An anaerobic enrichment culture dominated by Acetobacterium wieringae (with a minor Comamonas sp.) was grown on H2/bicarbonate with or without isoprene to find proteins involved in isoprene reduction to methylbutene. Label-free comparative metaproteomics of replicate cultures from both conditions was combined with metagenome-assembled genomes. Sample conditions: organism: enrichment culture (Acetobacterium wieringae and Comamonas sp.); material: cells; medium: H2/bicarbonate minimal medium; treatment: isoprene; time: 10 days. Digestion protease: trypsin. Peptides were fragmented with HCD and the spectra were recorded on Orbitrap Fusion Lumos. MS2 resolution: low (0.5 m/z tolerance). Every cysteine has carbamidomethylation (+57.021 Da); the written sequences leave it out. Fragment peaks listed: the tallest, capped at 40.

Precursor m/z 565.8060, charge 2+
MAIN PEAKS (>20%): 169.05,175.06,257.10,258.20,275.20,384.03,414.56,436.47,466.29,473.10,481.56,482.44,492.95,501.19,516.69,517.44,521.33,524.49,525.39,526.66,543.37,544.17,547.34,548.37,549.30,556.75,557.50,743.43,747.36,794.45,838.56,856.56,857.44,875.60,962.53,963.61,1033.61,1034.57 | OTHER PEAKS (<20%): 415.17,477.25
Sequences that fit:
#1 PASKEETIQK (confidence 99%)
Modified residues: none; Formula: C48H83N13O18; Error: -0.4 ppm; Matched intensity: 42%; Bonds covered: 7 of 9; Precursor neutral mass: 1129.597 Da
Interpreted peaks: 169.05 -> b2, 257.10 -> y2-H2O or b5^2, 275.20 -> y2, 384.03 -> b4, 492.95 -> b9^2, 517.44 -> y9^2, 556.75 -> prec-H2O^2, 743.43 -> b7, 747.36 -> y6, 838.56 -> b8-H2O, 856.56 -> b8, 875.60 -> y7, 962.53 -> y8, 963.61 -> y8 iso1, 1033.61 -> y9, 1034.57 -> y9 iso1